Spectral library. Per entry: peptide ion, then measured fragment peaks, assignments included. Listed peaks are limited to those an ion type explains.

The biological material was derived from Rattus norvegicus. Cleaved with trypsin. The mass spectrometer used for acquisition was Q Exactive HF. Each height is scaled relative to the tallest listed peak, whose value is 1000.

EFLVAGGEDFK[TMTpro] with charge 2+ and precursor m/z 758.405
120.08	138 immonium F
143.12	38 internal VA-CO
171.11	63 internal VA
185.16	122 internal LV-CO
187.07	36 internal GE
213.16	79 internal LV
233.16	46 internal FL-CO
244.09	32 internal GGE
249.12	520 a(2)
259.11	201 b(2)-H2O
261.16	80 internal FL
277.12	1000 b(2)
302.10	25 internal GED
305.21	82 intact tag
315.13	30 internal AGGE
359.12	30 internal GGED
360.23	28 internal FLV
372.19	216 b(3)-H2O
390.20	405 b(3)
451.32	470 y(1)
461.28	30 a(4)
471.26	44 b(4)-H2O
489.27	53 b(4)
560.31	30 b(5)
598.39	463 y(2)
713.42	333 y(3)
824.45	27 y(4)-H2O
842.46	122 y(4)
899.48	233 y(5)
938.49	53 y(6)-H2O
956.50	719 y(6)
1009.53	54 y(7)-H2O
1027.54	767 y(7)
1126.61	161 y(8)
How sure: near certain, 99%

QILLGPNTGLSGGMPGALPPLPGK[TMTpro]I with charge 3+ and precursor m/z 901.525
155.08	88 internal GP
167.12	13 internal PP-CO
183.15	35 internal LP-CO
195.11	30 internal PP
211.14	23 internal LP
214.16	26 a(2)
226.12	122 internal PGA
242.15	27 b(2)
305.21	12 intact tag
308.20	89 internal LPP
313.15	10 internal PNT
337.22	11 b(3)-H2O
339.20	22 internal PGAL
355.23	30 b(3)
370.17	15 internal GPNT
468.32	12 b(4)
483.26	12 internal PNTGL
564.40	23 y(2)
587.38	37 internal PGK[TMTpro]
605.40	25 y(9)++
621.43	42 y(3)
700.47	12 y(4)-H2O
718.48	601 y(4)
797.52	14 internal PLPGK[TMTpro]
820.46	15 b(8)-NH3
831.56	71 y(5)
876.49	12 b(9)-H2O
877.48	10 b(9)-NH3
894.50	22 b(9)
894.57	31 internal PPLPGK[TMTpro]
928.62	122 y(6)
990.57	11 b(10)-NH3
1007.59	23 b(10)
1025.67	1000 y(7)
1190.65	26 b(13)-H2O
1208.67	59 b(13)
1321.69	27 b(14)-H2O
1339.71	47 b(14)
1363.87	12 y(11)
How sure: near certain, 99%

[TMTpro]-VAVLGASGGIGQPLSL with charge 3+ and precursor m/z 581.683
143.12	37 internal AV-CO
145.06	13 internal SG
171.11	51 internal AV
183.15	205 internal PL-CO
186.09	49 internal GQ
198.09	31 internal GAS-H2O
201.12	60 y(2)-H2O
202.08	30 internal SGG
211.14	135 internal PL
216.10	23 internal GAS
219.13	208 y(2)
228.13	20 internal GGI
273.12	17 internal GASG
280.17	28 internal PLS-H2O
285.16	14 internal GGIG
298.18	108 internal PLS
305.21	14 intact tag
315.17	23 internal SGGI
332.22	15 y(3)
339.20	13 internal QPL
376.29	24 a(1)
396.22	16 internal IGQP
404.28	109 b(1)
411.26	51 y(4)-H2O
429.27	173 y(4)
475.32	396 b(2)
546.39	57 a(3)
574.39	1000 b(3)
659.48	19 a(4)
687.47	429 b(4)
744.49	701 b(5)
787.54	18 a(6)
815.53	251 b(6)
884.55	55 b(7)-H2O
902.56	86 b(7)
941.57	109 b(8)-H2O
959.58	42 b(8)
998.60	138 b(9)-H2O
1016.61	343 b(9)
1111.68	15 b(10)-H2O
1129.69	27 b(10)
1168.70	16 b(11)-H2O
1186.71	13 b(11)
1296.76	24 b(12)-H2O
How sure: near certain, 99%

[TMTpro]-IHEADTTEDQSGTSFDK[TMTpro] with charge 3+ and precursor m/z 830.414
110.07	70 immonium H
120.08	68 immonium F
244.09	54 internal DQ
305.21	127 intact tag
346.12	41 internal TED
390.30	72 a(1)
418.30	311 b(1)
451.32	540 y(1)
527.36	67 a(2)
555.36	398 b(2)
566.35	591 y(2)
656.41	80 a(3)
684.40	559 b(3)
713.42	526 y(3)
755.44	418 b(4)
782.44	38 y(4)-H2O
800.45	609 y(4)
870.46	977 b(5)
901.49	221 y(5)
940.51	94 y(6)-H2O
943.52	74 a(6)
953.50	401 b(6)-H2O
958.52	412 y(6)
971.51	356 b(6)
1027.54	102 y(7)-H2O
1044.56	53 a(7)
1045.55	353 y(7)
1054.55	382 b(7)-H2O
1072.56	177 b(7)
1155.59	61 y(8)-H2O
1156.58	114 y(8)-NH3
1173.61	132 y(8)
1183.59	259 b(8)-H2O
1201.60	328 b(8)
1288.64	81 y(9)
1298.62	177 b(9)-H2O
1316.63	1000 b(9)
1416.69	41 a(10)
1426.67	106 b(10)-H2O
1444.69	316 b(10)
1513.71	154 b(11)-H2O
1531.72	105 b(11)
1570.73	88 b(12)-H2O
1588.74	62 b(12)
1671.78	49 b(13)-H2O
How sure: near certain, 99%

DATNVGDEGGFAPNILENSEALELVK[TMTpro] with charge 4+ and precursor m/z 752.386
120.08	201 immonium F
157.13	29 internal AL-CO
159.08	55 a(2)
185.13	27 internal AL
187.07	63 b(2)
212.10	159 internal PN
215.14	48 internal LE-CO
216.10	44 internal TN
243.13	92 internal LE
270.11	59 b(3)-H2O
288.12	65 b(3)
305.21	27 intact tag
313.11	27 internal ENS-H2O
314.17	34 internal EAL
325.19	98 internal PNI
331.12	26 internal ENS
384.15	92 b(4)-H2O
385.14	27 b(4)-NH3
402.16	98 b(4)
438.27	44 internal PNIL
451.32	1000 y(1)
473.24	38 a(5)
484.20	37 b(5)-NH3
501.23	140 b(5)
550.39	786 y(2)
567.31	62 internal PNILE
663.47	328 y(3)
681.36	43 internal PNILEN
774.50	43 y(4)-H2O
785.30	28 b(8)-NH3
792.51	234 y(4)
802.32	30 b(8)
898.35	30 b(10)-H2O
899.34	42 b(10)-NH3
905.60	77 y(5)
916.36	71 b(10)
976.64	50 y(6)
1046.41	43 b(11)-NH3
1063.43	63 b(11)
1116.46	33 b(12)-H2O
1117.45	71 b(12)-NH3
1134.47	95 b(12)
1458.65	31 b(15)
How sure: near certain, 99%